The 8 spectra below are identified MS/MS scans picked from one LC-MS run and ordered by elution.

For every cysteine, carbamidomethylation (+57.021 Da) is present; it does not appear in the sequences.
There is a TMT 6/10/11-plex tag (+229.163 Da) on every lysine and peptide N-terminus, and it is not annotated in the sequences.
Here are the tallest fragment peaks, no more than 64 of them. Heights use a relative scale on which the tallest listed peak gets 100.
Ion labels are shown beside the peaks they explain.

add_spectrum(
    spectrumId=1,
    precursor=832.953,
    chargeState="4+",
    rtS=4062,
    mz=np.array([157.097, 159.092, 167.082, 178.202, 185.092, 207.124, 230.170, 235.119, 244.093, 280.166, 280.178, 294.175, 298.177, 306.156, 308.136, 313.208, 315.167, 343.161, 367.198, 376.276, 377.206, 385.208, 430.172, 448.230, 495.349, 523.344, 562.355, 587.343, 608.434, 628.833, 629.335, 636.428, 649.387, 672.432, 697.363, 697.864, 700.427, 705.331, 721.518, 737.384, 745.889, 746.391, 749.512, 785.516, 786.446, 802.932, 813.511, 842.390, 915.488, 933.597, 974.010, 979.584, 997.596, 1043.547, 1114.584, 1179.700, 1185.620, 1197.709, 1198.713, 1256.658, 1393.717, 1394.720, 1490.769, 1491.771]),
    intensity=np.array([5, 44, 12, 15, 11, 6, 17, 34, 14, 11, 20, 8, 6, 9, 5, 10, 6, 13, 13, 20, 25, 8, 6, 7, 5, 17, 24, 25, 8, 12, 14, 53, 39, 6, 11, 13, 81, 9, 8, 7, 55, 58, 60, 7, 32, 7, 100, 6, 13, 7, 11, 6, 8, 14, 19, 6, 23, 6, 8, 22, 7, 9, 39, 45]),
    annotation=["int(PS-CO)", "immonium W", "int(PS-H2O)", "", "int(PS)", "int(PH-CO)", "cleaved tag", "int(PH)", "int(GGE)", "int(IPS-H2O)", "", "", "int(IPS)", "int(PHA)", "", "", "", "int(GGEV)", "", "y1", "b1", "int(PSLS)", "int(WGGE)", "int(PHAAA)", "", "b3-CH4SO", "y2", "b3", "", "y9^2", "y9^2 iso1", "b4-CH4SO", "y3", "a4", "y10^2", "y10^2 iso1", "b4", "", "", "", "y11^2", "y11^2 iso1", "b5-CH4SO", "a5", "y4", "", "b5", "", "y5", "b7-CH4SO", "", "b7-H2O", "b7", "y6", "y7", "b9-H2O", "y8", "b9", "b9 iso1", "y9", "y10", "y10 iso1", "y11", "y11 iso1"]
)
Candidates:
- M(ox)PILIPSLSWGGEVIPHAAAQEHSWK [99%]
Calculated mass: 3327.7844 Da
Bonds covered: 17 of 25

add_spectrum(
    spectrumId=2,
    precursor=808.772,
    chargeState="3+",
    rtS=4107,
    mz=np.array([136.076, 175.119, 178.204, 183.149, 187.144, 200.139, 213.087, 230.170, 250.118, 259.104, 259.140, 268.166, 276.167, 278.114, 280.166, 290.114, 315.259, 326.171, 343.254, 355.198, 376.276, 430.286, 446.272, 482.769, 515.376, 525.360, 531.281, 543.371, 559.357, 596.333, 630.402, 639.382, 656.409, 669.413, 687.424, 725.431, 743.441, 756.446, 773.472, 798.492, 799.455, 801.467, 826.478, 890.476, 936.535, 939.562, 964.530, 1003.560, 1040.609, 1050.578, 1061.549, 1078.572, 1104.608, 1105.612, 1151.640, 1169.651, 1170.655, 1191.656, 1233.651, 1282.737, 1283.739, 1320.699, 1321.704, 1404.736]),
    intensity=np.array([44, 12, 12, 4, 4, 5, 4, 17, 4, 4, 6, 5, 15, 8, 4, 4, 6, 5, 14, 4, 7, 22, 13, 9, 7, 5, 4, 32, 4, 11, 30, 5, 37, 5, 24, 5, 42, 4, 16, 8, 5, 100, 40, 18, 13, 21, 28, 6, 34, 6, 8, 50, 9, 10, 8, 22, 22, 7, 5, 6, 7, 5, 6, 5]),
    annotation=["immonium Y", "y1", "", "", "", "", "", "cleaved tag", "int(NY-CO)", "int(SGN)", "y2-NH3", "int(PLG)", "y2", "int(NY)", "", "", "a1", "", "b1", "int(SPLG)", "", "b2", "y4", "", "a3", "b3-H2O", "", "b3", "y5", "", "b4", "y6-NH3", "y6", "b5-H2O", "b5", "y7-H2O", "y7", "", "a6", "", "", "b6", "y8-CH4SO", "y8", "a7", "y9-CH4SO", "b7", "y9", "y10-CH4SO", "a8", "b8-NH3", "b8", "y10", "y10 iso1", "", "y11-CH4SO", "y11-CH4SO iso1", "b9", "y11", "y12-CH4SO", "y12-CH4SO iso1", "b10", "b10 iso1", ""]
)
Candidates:
- LSISGNYNLETLM(ox)SPLGITR [99%]
Calculated mass: 2423.2933 Da
Bonds covered: 18 of 19

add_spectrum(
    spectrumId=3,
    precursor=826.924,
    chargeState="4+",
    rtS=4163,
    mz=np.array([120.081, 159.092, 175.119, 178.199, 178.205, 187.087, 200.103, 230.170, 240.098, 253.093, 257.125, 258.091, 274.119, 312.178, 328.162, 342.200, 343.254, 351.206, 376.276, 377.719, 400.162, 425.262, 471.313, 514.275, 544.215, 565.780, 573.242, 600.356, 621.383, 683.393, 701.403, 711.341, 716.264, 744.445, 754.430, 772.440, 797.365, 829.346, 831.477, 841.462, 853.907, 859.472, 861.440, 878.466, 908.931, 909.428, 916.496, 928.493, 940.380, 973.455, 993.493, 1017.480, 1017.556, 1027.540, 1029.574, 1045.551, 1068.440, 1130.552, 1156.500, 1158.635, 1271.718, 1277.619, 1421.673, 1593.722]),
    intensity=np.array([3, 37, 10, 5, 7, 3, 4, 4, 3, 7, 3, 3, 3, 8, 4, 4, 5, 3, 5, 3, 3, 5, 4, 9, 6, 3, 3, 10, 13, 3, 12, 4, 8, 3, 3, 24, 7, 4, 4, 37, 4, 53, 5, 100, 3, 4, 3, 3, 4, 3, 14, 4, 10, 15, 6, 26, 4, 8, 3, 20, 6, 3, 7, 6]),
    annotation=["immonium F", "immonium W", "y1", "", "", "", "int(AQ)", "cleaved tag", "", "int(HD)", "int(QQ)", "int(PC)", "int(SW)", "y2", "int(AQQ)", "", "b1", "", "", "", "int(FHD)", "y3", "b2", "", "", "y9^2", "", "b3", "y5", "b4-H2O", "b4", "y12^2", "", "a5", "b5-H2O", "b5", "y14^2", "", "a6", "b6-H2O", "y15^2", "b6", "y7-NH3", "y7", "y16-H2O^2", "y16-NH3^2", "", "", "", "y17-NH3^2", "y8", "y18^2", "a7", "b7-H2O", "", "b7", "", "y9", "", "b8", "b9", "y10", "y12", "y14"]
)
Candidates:
- LQETASWLLAQQLGDGSFHDPCPVIHR [99%]
Calculated mass: 3303.6662 Da
Bonds covered: 20 of 26

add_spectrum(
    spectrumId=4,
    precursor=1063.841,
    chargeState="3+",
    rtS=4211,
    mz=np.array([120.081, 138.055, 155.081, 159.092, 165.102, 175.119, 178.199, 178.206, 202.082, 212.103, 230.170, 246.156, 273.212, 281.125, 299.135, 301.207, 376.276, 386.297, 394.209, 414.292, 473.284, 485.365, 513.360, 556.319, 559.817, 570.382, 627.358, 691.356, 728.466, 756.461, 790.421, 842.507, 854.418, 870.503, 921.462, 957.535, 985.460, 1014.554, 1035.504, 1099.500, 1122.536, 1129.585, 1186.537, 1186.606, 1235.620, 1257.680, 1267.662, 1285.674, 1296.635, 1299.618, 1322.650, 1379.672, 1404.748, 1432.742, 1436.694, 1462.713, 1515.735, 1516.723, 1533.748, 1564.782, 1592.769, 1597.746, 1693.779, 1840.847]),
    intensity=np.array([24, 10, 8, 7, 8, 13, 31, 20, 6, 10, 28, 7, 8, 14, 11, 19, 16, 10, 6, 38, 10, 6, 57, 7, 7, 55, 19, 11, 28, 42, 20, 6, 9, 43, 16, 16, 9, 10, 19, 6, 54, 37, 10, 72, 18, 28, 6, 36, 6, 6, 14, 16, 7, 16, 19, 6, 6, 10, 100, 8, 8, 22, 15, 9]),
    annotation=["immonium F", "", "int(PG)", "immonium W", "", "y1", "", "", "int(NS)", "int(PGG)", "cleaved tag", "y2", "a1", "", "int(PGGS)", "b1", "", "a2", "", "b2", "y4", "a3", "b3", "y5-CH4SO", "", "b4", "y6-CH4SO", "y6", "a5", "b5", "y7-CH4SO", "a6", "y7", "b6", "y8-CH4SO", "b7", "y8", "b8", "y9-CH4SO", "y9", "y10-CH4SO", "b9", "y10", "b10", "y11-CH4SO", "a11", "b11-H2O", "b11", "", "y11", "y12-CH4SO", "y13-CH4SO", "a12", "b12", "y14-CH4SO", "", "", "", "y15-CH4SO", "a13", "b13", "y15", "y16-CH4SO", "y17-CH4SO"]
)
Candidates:
- ALVGWNSGDGVFCPGGSISNMYAM(ox)NLAR [99%]
Calculated mass: 3188.5045 Da
Bonds covered: 22 of 27

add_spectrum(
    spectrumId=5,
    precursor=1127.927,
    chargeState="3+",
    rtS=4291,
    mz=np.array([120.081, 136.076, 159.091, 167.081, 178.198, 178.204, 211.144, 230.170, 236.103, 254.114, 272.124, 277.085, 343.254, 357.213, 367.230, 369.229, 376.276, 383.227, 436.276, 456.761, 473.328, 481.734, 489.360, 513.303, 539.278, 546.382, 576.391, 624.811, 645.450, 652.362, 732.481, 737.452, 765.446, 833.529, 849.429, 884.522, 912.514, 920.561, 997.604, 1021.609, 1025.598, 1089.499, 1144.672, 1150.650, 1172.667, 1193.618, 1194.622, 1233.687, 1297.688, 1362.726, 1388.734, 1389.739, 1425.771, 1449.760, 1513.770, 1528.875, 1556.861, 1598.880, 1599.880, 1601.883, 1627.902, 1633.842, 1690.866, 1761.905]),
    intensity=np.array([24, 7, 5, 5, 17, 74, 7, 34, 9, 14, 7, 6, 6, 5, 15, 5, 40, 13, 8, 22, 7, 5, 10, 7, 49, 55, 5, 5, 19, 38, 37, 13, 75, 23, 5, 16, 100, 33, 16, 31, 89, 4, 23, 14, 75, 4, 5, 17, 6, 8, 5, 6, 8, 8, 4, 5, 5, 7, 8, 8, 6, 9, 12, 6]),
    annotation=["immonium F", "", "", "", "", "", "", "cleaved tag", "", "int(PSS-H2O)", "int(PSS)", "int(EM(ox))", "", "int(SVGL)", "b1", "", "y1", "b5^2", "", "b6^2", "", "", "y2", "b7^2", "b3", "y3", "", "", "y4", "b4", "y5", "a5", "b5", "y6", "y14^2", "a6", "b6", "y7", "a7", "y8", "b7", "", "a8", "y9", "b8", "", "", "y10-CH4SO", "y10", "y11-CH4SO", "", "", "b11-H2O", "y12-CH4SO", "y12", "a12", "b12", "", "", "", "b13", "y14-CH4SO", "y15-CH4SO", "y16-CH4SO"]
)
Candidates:
- HGDLLFLFPSSLAGPSSEM(ox)ETSTSVGLK [99%]
Calculated mass: 3380.7580 Da
Bonds covered: 21 of 27

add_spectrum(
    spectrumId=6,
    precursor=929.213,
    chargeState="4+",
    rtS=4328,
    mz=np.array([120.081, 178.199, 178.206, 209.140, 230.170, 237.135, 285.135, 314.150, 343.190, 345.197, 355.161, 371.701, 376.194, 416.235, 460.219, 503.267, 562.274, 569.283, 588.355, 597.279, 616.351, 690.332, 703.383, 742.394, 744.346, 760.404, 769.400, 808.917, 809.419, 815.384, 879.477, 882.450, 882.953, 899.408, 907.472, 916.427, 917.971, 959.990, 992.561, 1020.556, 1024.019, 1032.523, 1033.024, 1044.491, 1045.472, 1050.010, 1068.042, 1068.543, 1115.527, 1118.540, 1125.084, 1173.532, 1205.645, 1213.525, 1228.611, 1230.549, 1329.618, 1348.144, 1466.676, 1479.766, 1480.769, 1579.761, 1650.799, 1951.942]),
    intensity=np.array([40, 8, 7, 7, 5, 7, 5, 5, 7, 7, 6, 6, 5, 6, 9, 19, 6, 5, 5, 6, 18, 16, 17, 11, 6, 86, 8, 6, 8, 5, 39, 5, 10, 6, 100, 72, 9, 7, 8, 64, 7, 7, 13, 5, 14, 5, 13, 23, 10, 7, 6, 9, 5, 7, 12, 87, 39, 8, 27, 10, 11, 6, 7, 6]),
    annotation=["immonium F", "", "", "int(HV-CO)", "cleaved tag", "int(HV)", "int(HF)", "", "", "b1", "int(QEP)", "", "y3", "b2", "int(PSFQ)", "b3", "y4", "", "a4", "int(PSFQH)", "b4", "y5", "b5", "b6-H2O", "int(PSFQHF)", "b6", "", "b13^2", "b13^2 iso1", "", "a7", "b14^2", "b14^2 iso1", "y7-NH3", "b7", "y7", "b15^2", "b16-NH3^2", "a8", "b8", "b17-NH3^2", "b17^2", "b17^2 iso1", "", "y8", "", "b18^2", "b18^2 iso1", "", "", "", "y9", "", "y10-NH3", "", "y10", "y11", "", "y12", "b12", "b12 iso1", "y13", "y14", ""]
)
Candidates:
- DASLSGFLPSFQHFATQAIHVGQEPEQWNSR [99%]
Calculated mass: 3712.8225 Da
Bonds covered: 23 of 30

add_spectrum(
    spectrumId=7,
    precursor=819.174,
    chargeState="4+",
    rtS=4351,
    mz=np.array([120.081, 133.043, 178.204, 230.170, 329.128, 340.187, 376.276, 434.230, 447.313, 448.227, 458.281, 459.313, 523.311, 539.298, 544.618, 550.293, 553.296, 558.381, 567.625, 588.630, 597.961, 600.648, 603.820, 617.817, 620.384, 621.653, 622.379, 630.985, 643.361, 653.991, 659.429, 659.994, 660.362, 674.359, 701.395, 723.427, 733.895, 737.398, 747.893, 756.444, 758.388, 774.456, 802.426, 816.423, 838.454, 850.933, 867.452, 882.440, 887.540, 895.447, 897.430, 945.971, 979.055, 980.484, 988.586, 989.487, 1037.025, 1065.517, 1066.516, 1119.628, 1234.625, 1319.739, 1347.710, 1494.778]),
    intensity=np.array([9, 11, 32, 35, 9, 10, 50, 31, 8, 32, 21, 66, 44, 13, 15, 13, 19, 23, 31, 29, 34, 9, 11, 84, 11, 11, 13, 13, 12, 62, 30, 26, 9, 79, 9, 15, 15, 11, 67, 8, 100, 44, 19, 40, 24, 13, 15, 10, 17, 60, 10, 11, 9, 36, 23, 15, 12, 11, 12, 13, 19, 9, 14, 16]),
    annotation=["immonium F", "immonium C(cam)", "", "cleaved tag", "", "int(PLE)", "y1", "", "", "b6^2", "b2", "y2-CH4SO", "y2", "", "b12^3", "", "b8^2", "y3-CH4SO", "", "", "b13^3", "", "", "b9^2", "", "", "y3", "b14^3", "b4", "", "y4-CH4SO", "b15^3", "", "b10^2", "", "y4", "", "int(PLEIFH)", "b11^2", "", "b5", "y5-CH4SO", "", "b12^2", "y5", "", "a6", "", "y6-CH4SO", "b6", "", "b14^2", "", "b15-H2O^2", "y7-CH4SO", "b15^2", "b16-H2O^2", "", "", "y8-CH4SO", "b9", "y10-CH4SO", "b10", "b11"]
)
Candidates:
- LDGQDHPLEIFHCVSLMTLDTVM(ox)K [99%]
Calculated mass: 3272.6649 Da
Bonds covered: 17 of 23

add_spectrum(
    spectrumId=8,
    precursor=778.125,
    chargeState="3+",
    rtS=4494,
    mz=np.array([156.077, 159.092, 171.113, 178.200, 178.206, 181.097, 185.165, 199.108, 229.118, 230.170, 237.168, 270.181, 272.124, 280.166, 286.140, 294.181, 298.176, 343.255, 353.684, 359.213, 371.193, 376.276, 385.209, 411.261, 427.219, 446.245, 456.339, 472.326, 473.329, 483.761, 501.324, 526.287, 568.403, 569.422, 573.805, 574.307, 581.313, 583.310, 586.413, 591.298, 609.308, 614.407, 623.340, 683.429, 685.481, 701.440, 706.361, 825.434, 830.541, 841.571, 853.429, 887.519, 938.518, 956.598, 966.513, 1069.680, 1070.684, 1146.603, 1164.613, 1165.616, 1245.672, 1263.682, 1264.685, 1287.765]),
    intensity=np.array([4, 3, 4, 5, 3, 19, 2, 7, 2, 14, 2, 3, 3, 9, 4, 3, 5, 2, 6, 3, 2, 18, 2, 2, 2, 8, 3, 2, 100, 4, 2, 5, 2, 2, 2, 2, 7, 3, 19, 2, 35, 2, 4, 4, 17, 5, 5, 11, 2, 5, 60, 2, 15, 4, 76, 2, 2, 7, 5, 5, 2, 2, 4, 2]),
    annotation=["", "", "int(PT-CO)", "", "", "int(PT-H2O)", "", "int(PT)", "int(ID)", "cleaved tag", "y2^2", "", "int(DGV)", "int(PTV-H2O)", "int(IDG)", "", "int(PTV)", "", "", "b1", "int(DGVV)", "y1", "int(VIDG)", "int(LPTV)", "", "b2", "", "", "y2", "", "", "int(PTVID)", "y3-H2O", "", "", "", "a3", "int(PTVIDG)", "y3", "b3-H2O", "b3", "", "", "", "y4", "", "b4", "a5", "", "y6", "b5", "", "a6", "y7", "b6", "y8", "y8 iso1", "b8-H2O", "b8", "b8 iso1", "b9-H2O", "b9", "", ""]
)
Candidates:
- ESYPFLPTVIDGVVLPK [99%]
Calculated mass: 2331.3496 Da
Bonds covered: 14 of 16

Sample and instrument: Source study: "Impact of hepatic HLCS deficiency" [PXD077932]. Sample origin: Mus musculus. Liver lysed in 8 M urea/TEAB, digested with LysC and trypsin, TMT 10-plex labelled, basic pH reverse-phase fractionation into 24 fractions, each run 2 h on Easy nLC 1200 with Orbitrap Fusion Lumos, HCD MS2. For digestion, trypsin was used. Note that the data were acquired on Orbitrap Fusion Lumos with HCD fragmentation.